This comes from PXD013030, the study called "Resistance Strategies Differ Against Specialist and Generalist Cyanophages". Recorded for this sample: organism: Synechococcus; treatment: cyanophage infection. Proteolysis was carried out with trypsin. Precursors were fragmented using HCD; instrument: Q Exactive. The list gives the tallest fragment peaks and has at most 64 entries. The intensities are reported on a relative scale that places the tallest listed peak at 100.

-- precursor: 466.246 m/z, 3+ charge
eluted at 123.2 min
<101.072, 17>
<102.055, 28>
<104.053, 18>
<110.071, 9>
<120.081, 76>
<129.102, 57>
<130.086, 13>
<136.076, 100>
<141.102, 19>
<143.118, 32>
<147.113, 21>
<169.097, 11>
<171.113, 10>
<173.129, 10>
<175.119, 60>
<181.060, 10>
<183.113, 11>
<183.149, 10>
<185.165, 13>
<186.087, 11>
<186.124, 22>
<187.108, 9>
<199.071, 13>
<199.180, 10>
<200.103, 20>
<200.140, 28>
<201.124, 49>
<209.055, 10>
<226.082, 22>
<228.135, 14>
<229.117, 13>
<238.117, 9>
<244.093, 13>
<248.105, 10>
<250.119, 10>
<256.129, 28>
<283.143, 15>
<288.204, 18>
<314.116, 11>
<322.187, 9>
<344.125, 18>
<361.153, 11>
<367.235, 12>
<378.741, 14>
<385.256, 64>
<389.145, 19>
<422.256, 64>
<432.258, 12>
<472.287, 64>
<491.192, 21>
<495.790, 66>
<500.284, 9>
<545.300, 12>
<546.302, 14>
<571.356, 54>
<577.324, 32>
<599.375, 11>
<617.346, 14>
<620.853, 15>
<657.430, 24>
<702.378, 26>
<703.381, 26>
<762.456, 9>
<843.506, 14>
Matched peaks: 175.119 [y1], 288.204 [y2], 385.256 [y3], 472.287 [y4], 571.356 [y5], 378.741 [y6++], 843.506 [y7], 422.256 [y7++], 495.790 [y8++], 577.324 [y9++], 244.093 [b2], 228.135 [y4-NH3++], 226.082 [b2-H2O], 389.145 [b3-H2O], 102.055 [a1], 169.097 [int VS-H2O], 187.108 [int VS], 120.081 [imm(F)], 136.076 [imm(Y)]
Assignment: ENYFSK[+57.0215]VSPIR - 90%
PTMs: carbamidomethylation on K6; Chemical formula: C63H97N17O19; Matched intensity: 50%; Backbone bonds with an ion: 9 of 10; Order taken from the database: E1-N2